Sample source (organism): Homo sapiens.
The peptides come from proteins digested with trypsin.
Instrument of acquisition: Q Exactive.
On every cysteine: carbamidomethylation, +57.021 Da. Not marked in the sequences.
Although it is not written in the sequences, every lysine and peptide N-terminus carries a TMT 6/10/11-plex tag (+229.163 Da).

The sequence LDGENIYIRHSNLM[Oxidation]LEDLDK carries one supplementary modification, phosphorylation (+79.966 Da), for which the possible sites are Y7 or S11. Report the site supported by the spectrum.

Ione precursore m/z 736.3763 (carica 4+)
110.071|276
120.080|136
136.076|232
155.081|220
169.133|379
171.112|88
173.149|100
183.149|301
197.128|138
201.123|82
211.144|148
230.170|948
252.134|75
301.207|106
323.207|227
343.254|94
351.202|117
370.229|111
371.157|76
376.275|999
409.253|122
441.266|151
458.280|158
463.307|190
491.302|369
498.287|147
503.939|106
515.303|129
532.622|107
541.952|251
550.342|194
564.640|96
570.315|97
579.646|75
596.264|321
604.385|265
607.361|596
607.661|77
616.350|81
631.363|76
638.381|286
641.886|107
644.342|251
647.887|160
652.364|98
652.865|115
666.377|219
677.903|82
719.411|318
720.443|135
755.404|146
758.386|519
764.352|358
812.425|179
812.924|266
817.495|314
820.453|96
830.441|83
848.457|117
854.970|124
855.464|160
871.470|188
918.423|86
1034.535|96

With the modification at S11, the peptide reads LDGENIYIRHS[Phospho]NLM[Oxidation]LEDLDK. There is a fit between b(9)(2+) at 652.364 and b(7) at 1034.535 and S11, and none between b(9)(2+) at 652.364 and b(7) at 1034.535 and Y7.

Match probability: 0.99
Labelled peaks: [(110.07, "imm H"), (136.08, "imm Y"), (230.17, "intact tag"), (343.25, "b(1)"), (351.20, "y(4)-18(2+)"), (376.28, "y(1)"), (458.28, "b(2)"), (491.30, "y(2)"), (515.30, "b(3)"), (570.32, "internal-YIRH"), (604.39, "y(3)"), (616.35, "a(4)"), (644.34, "b(4)"), (652.36, "b(9)(2+)"), (652.87, "b(9)(2+) 13C"), (719.41, "y(4)"), (755.40, "b(11)-98(2+)"), (758.39, "b(5)"), (812.43, "b(12)-98(2+)"), (812.92, "b(12)-98(2+) 13C"), (830.44, "y(5)-18"), (848.46, "y(5)"), (871.47, "b(6)"), (1034.54, "b(7)")]